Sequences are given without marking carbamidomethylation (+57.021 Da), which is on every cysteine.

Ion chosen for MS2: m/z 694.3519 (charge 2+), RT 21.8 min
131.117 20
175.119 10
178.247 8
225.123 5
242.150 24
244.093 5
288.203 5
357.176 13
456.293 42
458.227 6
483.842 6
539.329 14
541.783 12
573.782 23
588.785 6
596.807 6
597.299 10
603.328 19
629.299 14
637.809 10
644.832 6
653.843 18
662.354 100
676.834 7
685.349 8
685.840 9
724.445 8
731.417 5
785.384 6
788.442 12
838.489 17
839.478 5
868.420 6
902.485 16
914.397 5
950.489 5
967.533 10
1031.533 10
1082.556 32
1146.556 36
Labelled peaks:
175.119  y1
288.203  y2
456.293  y4
603.328  y5
731.417  y6
788.442  y7
902.485  y8
1031.533  y9
1146.556  y10
573.782  y10^2
637.809  y11^2
242.150  b2
357.176  b3
785.384  b7
539.329  y5-64
724.445  y7-64
838.489  y8-64
967.533  y9-64
1082.556  y10-64
541.783  y10-64^2
629.299  y11-17^2
225.123  b2-17
868.420  b8-64
914.397  b8-18
662.354  precursor-64^2
685.349  precursor-18^2
685.840  precursor-17^2
244.093  int QD
Likeliest peptide: LQDENGKM(ox)PALR [99%]
Formula: C57H98N18O20S; Calculated monoisotopic mass: 1386.6925 Da; Mass error: -2.4 ppm; Matched intensity: 82%; Source protein: Phosphoribosylformylglycinamidine synthase (purL, A0A2G8IAN7); Protein positions: 295-306; Protein's organism: Prevotella intermedia; Measured neutral mass: 1386.689 Da; Stretches of unproven order: P9-A10

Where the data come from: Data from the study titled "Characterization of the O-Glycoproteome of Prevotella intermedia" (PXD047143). The sample analysed here came from Prevotella intermedia ATCC 25611 = DSM 20706. Conditions of this sample: strain: ATCC 25611. Peptides were produced with trypsin as the protease. MS/MS acquired on Orbitrap Fusion Lumos.